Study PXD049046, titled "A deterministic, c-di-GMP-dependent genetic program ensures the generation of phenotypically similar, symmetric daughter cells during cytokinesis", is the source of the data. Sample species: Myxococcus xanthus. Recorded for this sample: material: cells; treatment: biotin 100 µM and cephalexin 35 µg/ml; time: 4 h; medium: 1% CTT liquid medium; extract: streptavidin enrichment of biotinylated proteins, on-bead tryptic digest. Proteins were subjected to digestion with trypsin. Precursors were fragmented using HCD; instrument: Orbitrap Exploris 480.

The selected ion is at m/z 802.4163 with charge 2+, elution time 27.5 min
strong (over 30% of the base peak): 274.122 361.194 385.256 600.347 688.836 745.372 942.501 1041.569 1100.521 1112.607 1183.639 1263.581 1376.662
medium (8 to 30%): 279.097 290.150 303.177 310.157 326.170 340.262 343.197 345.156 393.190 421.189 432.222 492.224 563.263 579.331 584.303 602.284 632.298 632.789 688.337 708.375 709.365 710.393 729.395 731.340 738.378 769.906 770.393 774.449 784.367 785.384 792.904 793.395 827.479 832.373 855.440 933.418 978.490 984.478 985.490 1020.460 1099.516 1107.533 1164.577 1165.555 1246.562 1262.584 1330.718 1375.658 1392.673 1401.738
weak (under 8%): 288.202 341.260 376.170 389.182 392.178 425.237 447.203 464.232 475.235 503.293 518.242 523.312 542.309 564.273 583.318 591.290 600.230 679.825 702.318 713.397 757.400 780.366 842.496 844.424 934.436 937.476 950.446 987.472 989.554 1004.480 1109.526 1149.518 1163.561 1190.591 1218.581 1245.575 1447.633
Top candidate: AMAFAAVDNIPSIQR
Match confidence: secure
Other contenders: none
PTMs: none; Formula: C70H114N20O21S; Precursor error: -0.5 ppm; Backbone bonds with an ion: 10 of 14; Order not shown by the fragments: A1-M2, N9-I10, S12-I13, Q14-R15
Peak assignments: y(2) (303.177), y(4) (503.293), y(5) (600.347), y(7) (827.479), y(8) (942.501), y(9) (1041.569), y(10) (1112.607), y(11) (1183.639), y(12) (1330.718), y(13) (1401.738), b(3) (274.122), b(4) (421.189), b(5) (492.224), b(6) (563.263), b(10) (1004.480), y(5)-NH3 (583.318), b(10)-NH3 (987.472), a(5) (464.232), internal AFA (290.150)
Probably co-isolated: ILLYDEFEGHPLR [z=2] - y(2) (288.202), b(3) (340.262), y(3) (385.256), y(5) (579.331), y(6) (708.375), y(7) (855.440), y(9) (1099.516), y(10) (1262.584), y(11) (1375.658)